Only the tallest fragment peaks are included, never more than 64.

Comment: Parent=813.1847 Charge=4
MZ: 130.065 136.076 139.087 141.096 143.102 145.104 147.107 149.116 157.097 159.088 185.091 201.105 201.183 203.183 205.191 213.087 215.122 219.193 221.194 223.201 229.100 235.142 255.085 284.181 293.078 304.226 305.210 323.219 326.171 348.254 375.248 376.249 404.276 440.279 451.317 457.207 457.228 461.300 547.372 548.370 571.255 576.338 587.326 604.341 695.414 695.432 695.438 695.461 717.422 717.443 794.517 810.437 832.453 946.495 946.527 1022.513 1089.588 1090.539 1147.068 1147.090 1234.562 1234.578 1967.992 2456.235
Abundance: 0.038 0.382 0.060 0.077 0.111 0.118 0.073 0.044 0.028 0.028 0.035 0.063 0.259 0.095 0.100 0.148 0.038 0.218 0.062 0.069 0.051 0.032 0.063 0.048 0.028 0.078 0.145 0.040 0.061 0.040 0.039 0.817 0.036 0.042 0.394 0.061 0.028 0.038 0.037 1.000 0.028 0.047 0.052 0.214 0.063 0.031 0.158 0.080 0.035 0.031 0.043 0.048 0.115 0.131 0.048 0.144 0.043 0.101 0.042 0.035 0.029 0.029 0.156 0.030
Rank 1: (itraq8)-APMIDNPDFK(itraq8)DDPDLYVFPK(itraq8)
Match probability: 0.99
Formula: C129[13C]21H229N32[15N]3O42S | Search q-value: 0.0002 | Measured neutral mass: 3248.710 Da
Identified fragments:
136.076 → imm(Y)
185.091 → internal-PD-CO
201.105 → internal-PM-CO
213.087 → internal-PD
229.100 → internal-PM
305.210 → whole tag
326.171 → internal-PDL
348.254 → a1
376.249 → b1
451.317 → y1
457.207 → internal-PMID
548.370 → y2
571.255 → internal-PMIDN
604.341 → b3
695.438 → y3
717.422 → b4
832.453 → b5
946.495 → b6
1022.513 → internal-PDFK(itraq8)DD
1090.539 → b14++
1147.090 → b15++
1967.992 → b12
2456.235 → b16

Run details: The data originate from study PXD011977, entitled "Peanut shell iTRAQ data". Taxonomy: Arachis hypogaea. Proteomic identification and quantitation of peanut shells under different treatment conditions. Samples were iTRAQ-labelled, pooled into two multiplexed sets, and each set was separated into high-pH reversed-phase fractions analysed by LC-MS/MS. Experimental condition: run type: fraction series; material: shell; extract: high-pH reversed-phase peptide fraction; itraq channels: mixed treatment conditions. The protease used was trypsin. Measured on TripleTOF 5600.